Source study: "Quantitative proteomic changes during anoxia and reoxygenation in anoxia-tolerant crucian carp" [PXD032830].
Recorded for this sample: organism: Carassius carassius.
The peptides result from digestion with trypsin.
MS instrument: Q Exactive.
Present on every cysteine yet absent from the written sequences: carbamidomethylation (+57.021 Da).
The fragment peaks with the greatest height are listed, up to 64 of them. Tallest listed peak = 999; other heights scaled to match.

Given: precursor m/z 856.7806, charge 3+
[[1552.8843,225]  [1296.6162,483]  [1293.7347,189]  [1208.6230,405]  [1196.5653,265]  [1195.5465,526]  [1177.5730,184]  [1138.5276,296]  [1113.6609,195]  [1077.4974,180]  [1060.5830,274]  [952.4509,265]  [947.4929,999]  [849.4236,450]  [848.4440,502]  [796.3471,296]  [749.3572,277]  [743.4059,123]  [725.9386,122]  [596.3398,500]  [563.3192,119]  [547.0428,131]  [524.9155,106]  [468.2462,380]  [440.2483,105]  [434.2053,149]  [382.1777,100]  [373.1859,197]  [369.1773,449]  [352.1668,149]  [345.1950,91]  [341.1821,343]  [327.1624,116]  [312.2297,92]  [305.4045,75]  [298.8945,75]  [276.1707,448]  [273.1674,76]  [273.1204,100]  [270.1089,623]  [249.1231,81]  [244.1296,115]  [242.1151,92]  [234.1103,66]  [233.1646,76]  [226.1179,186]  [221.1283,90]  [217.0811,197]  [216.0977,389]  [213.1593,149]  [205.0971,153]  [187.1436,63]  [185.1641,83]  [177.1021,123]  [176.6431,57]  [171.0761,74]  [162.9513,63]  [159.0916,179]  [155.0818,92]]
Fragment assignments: 234.1103 y2 +NT, 796.3471 y8, 952.4509 y9 +R, 1138.5276 y10 +W, 1195.5465 y11 +G, 1296.6162 y12 +T, 205.0971 b2 +GF, 352.1668 b3 +F, 749.3572 b7, 848.4440 b8 +V, 947.4929 b9 +V, 1060.5830 b10 +I, 216.0977 y2-H2O, 217.0811 y2-NH3, 177.1021 a2, 242.1151 PGS internal, 270.1089 PGD internal, 312.2297 VVI internal, 369.1773 PGDV internal, 468.2462 PGDVV internal, 159.0916 imm. W
ID: GFFKPGDVVIVLTGWRPGSGYTNT [99%]
Modified residues: none
Formula: C120H178N30O33
Precursor error: +1.1 ppm
Intensity explained: 52%
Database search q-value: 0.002
Termini: one end was not made by the enzyme